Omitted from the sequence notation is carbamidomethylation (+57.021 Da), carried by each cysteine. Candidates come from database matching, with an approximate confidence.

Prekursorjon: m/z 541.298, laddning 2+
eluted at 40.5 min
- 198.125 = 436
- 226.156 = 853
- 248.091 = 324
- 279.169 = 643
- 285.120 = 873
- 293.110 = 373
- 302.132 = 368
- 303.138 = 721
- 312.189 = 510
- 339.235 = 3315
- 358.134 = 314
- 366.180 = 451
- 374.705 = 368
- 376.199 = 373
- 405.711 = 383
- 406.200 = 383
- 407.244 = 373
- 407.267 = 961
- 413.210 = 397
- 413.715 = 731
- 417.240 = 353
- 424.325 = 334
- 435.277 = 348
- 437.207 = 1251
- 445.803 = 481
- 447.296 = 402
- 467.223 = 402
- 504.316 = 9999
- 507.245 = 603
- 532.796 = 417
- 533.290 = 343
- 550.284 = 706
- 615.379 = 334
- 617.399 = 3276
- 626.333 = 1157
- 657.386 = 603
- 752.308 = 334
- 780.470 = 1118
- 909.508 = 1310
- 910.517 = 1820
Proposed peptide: ATEYIPKLF (confident)
Molecular formula: C53H80N10O14
Intensity explained: 51%
Protein match: Immunity protein CdzI (cdzI, A0A0H3IZB7)
Position in protein: 89-97
Protein's organism: Caulobacter vibrioides
Ions assigned:
m/z 279.169: y2+
m/z 407.267: y3+
m/z 504.316: y4+
m/z 617.399: y5+
m/z 780.470: y6+
m/z 909.508: y7+
m/z 302.132: b3+
m/z 532.796: precursor-NH3++
m/z 226.156: internal-PK
m/z 293.110: internal-EY
m/z 507.245: internal-TEYI

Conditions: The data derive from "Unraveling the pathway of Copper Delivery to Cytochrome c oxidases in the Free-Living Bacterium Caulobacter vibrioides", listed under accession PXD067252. In terms of species, the sample is from Caulobacter vibrioides NA1000. The proteins underwent trypsin digestion. Run on timsTOF Pro.